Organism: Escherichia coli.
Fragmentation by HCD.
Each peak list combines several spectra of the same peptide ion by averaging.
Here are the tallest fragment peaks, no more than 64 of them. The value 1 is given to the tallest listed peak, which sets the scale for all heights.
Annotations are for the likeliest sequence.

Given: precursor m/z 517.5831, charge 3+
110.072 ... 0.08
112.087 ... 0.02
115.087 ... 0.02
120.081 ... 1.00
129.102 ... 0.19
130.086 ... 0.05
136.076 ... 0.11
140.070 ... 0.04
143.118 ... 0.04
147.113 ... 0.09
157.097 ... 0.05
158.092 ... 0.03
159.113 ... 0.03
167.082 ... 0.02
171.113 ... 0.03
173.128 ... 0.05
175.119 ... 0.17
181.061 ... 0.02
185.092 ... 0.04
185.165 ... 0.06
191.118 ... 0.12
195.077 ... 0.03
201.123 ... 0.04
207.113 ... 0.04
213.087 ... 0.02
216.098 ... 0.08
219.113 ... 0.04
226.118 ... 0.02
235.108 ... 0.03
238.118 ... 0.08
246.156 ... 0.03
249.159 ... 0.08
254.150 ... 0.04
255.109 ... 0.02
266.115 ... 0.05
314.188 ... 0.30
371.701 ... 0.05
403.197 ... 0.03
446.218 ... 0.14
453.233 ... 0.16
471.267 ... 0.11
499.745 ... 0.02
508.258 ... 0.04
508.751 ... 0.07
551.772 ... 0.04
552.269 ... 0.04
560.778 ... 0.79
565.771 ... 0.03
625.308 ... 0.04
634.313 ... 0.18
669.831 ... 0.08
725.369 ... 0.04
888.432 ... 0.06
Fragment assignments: y1 (175.119), y2 (246.156), y4 (471.267), y5++ (314.188), y6++ (371.701), y7++ (453.233), y9++ (560.778), y10++ (634.313), y11++ (669.831), b2 (213.087), y1-NH3 (158.092), y6-NH3 (725.369), y7-NH3 (888.432), y8-H2O++ (508.258), y8-NH3++ (508.751), y9-H2O++ (551.772), y9-NH3++ (552.269), y10-H2O++ (625.308), b2-H2O (195.077), b3-H2O (266.115), a2 (185.092), internal AF-CO (191.118), internal FS-CO (207.113), internal SQ (216.098), internal AF (219.113), internal PQ (226.118), internal FS (235.108), immonium R-NH3 (112.087), immonium F (120.081), immonium Y (136.076)
Proposed peptides:
* Q[-17.0265]TAFSQYDRPQAR 0.99
Monoisotopic mass: 1549.7274 Da; Order not fixed by the main ion series: Q1-T2, S5-Q6, P10-Q11